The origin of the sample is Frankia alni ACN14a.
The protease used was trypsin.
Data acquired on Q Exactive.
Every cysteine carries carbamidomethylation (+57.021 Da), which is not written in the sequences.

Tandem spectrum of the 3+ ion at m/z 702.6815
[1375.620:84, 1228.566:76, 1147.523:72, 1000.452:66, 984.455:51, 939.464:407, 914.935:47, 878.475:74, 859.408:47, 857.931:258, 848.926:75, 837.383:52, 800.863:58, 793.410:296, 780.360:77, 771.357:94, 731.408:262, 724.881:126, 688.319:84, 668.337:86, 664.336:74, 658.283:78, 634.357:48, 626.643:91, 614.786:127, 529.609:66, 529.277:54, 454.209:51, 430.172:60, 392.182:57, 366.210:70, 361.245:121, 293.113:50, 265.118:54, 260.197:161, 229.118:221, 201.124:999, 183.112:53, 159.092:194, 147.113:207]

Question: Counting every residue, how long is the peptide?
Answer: 17 residues in total.

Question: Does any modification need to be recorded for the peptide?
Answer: No, nothing to report.

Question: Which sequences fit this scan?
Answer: DLYEHIRDGEFPSWTLK
Certainty: high

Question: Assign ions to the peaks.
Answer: 147.113: y1, 159.092: immonium W, 201.124: a2, 229.118: b2, 260.197: y2, 265.118: internal YE-CO, 293.113: internal YE, 361.245: y3, 366.210: y6++, 392.182: b3, 430.172: internal YEH, 614.786: b10++, 626.643: y15+++, 634.357: y5, 658.283: b5, 664.336: y16+++, 668.337: y11++, 688.319: b11++, 724.881: y12++, 731.408: y6, 780.360: b13++, 793.410: y13++, 848.926: y14-H2O++, 857.931: y14++, 878.475: y7, 939.464: y15++, 1228.566: b10, 1375.620: b11